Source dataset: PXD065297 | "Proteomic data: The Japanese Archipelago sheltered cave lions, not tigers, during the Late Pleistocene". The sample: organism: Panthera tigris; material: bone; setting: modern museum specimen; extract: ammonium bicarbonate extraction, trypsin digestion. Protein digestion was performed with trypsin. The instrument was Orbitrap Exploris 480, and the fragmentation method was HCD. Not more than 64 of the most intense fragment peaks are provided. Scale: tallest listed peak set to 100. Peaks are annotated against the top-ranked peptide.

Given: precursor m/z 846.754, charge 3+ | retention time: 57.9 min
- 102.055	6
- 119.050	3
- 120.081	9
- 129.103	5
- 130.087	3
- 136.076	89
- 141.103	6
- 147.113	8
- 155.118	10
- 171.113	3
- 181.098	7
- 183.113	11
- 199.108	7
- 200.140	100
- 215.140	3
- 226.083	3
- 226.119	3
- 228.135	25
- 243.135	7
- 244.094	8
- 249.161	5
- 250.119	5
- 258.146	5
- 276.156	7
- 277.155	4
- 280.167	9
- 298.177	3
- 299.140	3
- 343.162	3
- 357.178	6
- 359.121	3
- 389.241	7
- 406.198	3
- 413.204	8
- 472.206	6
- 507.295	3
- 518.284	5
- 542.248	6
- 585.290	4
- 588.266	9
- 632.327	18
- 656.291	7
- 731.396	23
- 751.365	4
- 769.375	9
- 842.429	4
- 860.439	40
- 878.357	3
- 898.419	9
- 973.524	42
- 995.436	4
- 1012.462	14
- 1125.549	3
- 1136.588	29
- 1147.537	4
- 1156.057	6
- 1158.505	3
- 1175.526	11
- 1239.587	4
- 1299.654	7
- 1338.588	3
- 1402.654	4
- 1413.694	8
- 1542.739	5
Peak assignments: 147.113 [y1], 276.156 [y2], 389.241 [y3], 518.284 [y4], 632.327 [y5], 731.396 [y6], 860.439 [y7], 973.524 [y8], 1136.588 [y9], 1299.654 [y10], 1413.694 [y11], 1542.739 [y12], 1156.057 [y19++], 228.135 [b2], 769.375 [b7], 1125.549 [b10], 1239.587 [b11], 1402.654 [b12], 129.103 [y1-H2O], 130.087 [y1-NH3], 258.146 [y2-H2O], 842.429 [y7-H2O], 1147.537 [y19-NH3++], 507.295 [b5-H2O], 751.365 [b7-H2O], 200.140 [a2], 171.113 [int PT-CO], 181.098 [int PT-H2O], 199.108 [int PT], 215.140 [int LE-CO], 226.083 [int EN-H2O], 243.135 [int LE], 244.094 [int EN], 249.161 [int YL-CO], 277.155 [int YL], 280.167 [int PTV-H2O], 298.177 [int PTV], 343.162 [int EVN], 357.178 [int ENL], 359.121 [int N[+0.9840]EN], 406.198 [int YLE], 413.204 [int PTVN[+0.9840]], 472.206 [int N[+0.9840]ENL], 542.248 [int PTVN[+0.9840]E], 656.291 [int PTVN[+0.9840]EN], 102.055 [immonium E], 136.076 [immonium Y]
Putative peptide: NIPTVN[+0.9840]ENLENYYLEVNELEK
Estimated probability: 90%
Competing matches: NIPTVNEN[+0.9840]LENYYLEVNELEK, probability 5%
The doubt is over which residue is modified.
Monoisotopic mass: 2537.2173 Da
Bonds covered: 14 of 20
From protein: Lumican (LUM, A0A8C8WNA7)